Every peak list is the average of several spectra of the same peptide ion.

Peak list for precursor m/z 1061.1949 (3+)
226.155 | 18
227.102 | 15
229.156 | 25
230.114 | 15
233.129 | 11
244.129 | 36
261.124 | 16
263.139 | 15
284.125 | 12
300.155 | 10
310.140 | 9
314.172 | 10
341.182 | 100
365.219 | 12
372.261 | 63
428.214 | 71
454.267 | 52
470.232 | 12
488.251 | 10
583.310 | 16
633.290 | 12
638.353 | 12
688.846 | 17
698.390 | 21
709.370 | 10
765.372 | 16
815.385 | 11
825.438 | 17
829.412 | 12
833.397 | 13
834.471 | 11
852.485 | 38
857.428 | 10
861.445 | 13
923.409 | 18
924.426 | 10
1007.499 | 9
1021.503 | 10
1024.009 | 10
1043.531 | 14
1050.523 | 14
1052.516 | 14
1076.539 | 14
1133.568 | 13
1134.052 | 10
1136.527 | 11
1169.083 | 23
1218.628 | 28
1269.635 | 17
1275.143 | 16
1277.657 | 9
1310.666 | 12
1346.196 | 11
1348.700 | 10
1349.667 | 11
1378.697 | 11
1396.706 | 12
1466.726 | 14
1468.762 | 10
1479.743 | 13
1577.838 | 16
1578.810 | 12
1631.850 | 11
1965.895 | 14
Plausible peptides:
#1 YPETAALVADWTDEQIWALNRGGHDPKK | 90%
Mods: none
Formula: C143H213N39O44
Calculated monoisotopic mass: 3180.5629 Da
Share of listed intensity explained: 35%
From protein: Pyruvate dehydrogenase E1 component (aceE, P0AFG8)
Location: 342-369
Annotated peaks: a2 233.129, int(TAA) 244.129, b2 261.124, y6^2 341.182, y3 372.261, int(PETAA) 470.232, int(PETAAL) 583.310, b6 633.290, y19^2 1133.568, y19^2 isotope 1134.052, y20^2 1169.083, y21^2 1218.628, y22^2 1275.143, y23^2 1310.666, y24^2 1346.196, y12 1378.697, y25^2 1396.706

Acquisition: The sample originates from Escherichia coli. Tandem mass spectra were obtained by HCD.